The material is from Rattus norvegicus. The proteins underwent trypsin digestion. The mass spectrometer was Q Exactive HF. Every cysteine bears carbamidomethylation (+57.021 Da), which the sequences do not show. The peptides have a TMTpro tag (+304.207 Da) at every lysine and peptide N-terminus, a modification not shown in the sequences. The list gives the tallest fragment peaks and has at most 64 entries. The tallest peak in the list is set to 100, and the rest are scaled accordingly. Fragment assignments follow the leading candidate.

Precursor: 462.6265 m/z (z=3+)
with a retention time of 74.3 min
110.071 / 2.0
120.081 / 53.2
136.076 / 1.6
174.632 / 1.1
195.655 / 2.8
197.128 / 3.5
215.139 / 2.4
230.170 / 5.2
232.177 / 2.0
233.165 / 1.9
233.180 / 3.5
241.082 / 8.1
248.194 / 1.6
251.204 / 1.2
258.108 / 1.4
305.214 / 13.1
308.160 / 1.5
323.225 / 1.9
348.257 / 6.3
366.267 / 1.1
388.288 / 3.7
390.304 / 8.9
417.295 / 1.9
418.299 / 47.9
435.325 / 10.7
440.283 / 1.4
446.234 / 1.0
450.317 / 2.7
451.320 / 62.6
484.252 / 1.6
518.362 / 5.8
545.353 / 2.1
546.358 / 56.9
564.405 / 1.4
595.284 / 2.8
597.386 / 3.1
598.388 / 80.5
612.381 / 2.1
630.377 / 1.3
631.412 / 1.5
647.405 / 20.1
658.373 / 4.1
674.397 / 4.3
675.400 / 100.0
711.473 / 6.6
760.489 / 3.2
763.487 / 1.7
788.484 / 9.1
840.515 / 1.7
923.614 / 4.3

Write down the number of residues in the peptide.
It contains 7 residues.

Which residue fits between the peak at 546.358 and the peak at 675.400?
The two peaks differ by 129.042; this matches glutamate (E), residue mass 129.043.

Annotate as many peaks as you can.
451.320 is y1, 564.405 is y2, 711.473 is y3, 840.515 is y4, 418.299 is b1, 546.358 is b3, 675.400 is b4, 390.304 is a1, 518.362 is a3, 647.405 is a4, 258.108 is internal-AGE, 120.081 is immonium F, 305.214 is tag ion

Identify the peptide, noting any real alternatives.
{"LAGEFLK": "95%"}

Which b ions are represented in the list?
b1, b3 and b4.

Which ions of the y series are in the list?
y1, y2, y3 and y4.

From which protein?
Probable ATP-dependent RNA helicase DDX4 (Ddx4, Q64060), residues 476 to 482; number of other genes with the same peptide: 1.

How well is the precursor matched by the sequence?
The theoretical value, m/z 462.6265, yields a relative error of +0.1 ppm.